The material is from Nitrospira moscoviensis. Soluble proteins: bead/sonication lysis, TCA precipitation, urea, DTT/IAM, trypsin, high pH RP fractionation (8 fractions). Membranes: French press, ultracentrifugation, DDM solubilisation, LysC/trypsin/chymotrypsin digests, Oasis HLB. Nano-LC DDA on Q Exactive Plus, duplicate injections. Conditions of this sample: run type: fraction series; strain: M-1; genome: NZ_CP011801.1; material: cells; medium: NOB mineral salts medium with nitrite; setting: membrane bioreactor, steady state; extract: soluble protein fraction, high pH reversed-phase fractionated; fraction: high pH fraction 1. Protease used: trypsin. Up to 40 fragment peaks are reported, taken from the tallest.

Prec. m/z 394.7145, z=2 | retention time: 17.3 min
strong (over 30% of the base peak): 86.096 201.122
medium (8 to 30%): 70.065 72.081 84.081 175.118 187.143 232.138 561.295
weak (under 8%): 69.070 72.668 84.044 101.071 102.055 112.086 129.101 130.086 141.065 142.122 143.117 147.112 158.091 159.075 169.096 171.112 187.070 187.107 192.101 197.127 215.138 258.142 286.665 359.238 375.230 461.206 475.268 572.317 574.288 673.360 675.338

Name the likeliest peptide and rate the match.
ITLNDGR, probability 98%

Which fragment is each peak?
175.118 y1; 232.138 y2; 461.206 y4; 574.288 y5; 675.338 y6; 215.138 b2; 158.091 y1-NH3; 197.127 b2-H2O; 187.143 a2; 86.096 immonium L/I; 112.086 immonium R-NH3